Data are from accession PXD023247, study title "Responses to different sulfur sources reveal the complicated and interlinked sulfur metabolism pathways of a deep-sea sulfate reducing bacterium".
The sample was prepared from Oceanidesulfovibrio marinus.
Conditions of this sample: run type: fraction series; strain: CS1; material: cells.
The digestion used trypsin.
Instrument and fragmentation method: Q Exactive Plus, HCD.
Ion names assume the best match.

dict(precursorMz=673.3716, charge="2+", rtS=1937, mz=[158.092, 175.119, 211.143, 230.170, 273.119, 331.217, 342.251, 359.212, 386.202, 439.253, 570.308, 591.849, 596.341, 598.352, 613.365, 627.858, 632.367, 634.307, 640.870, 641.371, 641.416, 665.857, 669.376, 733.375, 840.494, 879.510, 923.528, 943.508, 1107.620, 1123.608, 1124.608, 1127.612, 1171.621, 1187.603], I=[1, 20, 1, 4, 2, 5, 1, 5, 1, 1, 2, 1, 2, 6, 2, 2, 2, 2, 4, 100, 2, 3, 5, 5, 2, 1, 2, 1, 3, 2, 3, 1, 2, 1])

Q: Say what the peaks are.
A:
y1: 175.119
y5: 613.365
y8: 840.494
b1: 359.212
b4: 634.307
b5: 733.375
b7: 943.508
b9: 1171.621
y1-NH3: 158.092
y2-NH3: 273.119
y3-NH3: 386.202
y5-NH3: 596.341
y9-CH4SO: 923.528
b4-CH4SO: 570.308
b5-CH4SO: 669.376
b7-CH4SO: 879.510
b9-CH4SO: 1107.620
a1: 331.217
precursor-CH4SO(2+): 641.371
internal PLLD: 439.253
whole tag: 230.170

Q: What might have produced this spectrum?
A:
#1 [TMT6plex]-EM[Oxidation]GAVPLLDR - 99%

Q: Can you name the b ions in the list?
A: b1, b4, b5, b7 and b9.

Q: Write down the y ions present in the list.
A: y1, y5 and y8.